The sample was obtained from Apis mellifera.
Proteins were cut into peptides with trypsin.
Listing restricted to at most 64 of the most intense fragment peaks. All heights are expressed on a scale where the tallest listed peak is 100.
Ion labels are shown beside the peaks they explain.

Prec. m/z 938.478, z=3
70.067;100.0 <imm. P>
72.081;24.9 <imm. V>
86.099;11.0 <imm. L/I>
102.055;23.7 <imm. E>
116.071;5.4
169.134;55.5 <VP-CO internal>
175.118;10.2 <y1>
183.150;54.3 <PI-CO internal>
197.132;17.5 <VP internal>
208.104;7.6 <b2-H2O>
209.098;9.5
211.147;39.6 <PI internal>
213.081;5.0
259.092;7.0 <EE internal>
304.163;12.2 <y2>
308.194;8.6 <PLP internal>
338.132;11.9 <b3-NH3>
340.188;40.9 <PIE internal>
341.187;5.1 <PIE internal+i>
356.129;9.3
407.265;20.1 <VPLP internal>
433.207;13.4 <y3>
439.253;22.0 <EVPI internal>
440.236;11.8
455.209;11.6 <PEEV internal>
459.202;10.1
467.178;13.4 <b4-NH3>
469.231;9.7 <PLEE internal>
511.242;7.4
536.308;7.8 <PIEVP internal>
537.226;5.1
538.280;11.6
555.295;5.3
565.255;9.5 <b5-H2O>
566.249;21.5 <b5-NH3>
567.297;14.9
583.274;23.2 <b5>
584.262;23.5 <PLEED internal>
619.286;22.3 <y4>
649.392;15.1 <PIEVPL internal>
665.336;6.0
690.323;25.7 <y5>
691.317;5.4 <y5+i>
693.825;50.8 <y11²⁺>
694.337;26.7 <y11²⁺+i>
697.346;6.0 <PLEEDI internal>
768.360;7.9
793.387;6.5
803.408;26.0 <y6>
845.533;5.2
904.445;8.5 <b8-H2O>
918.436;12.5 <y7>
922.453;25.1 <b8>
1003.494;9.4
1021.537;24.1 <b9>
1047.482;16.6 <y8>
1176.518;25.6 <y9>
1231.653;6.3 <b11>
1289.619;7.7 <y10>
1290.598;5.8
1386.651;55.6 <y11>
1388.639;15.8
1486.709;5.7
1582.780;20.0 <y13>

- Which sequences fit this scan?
  QPEEVPIEVPLPVPLEEDIAWEER
Reliability: 99%

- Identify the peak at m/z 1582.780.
  The annotation at m/z 1582.780 is y13, which stands for the last 13 residues (PVPLEEDIAWEER), charge 1+.

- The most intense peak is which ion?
  The peak at m/z 70.067 is the ion imm. P, which here means the immonium ion of proline.

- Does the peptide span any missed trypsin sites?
  No, none.